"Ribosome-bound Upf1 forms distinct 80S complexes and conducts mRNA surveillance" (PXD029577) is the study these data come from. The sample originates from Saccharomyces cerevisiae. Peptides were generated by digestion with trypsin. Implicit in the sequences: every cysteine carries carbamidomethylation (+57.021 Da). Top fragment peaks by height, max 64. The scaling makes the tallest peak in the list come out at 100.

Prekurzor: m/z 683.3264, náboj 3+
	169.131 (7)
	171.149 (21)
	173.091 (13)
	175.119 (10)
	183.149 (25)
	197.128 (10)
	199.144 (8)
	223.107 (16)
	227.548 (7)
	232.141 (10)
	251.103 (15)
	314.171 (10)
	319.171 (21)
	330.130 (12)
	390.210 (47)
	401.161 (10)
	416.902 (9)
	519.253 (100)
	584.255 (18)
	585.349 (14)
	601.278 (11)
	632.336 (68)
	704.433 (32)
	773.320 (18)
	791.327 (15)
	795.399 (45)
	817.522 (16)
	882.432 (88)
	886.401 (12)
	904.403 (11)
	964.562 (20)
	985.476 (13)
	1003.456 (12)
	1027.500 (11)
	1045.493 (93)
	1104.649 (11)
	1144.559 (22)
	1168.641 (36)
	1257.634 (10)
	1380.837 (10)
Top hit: ATMSAEEALVYSYIEASGR
Estimated confidence: confident, 99%
Also possible: none
Elemental formula: C88H138N22O32S | Calculated monoisotopic mass: 2046.9568 Da | Matched intensity: 70% | Bond coverage: 12 of 18 | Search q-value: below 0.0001 | Source protein: DNA-directed RNA polymerase III subunit RPC6 (RPC34, P32910) | Organism: Saccharomyces cerevisiae | Neutral mass: 2046.957 Da | Order taken from the database: A1-T2, M3-A8
Ions assigned:
- 173.091: b2
- 175.119: y1
- 223.107: int. YS-CO
- 232.141: y2
- 251.103: int. YS
- 314.171: int. EAL
- 319.171: y3
- 330.130: int. AEE
- 390.210: y4
- 519.253: y5
- 632.336: y6
- 773.320: b8-H2O
- 791.327: b8
- 795.399: y7
- 882.432: y8
- 886.401: b9-H2O
- 904.403: b9
- 985.476: b10-H2O
- 1027.500: y9-H2O
- 1045.493: y9
- 1144.559: y10
- 1257.634: y11